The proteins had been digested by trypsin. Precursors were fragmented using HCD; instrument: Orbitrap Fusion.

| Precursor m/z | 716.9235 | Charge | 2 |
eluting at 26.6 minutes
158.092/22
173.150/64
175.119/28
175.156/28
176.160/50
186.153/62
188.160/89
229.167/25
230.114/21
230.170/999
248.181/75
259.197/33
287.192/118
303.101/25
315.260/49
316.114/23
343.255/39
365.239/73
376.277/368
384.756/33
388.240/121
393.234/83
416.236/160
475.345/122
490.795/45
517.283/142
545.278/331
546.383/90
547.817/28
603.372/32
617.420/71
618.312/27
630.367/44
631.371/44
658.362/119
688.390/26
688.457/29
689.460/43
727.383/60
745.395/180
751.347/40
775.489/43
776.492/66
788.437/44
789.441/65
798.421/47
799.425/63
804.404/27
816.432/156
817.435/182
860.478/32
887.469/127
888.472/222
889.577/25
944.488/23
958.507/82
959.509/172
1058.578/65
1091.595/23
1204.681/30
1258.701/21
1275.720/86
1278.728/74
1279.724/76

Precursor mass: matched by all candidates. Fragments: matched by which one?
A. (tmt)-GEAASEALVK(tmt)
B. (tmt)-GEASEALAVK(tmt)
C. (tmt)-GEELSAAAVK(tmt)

Chosen: C ((tmt)-GEELSAAAVK(tmt)). Tally of matched b and y ions: 5 for A, 7 for B and 14 for C.

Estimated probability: 0.99
Annotated peaks: internal-SAA = 230.114, intact tag = 230.170, a1 = 259.197, b1 = 287.192, y1 = 376.277, b2 = 416.236, y2 = 475.345, a3 = 517.283, b3 = 545.278, y3 = 546.383, y4 = 617.420, a4 = 630.367, b4 = 658.362, y5 = 688.457, b5-H2O = 727.383, b5 = 745.395, y6 = 775.489, a6 = 788.437, b6-H2O = 798.421, b6 = 816.432, b7 = 887.469, b8 = 958.507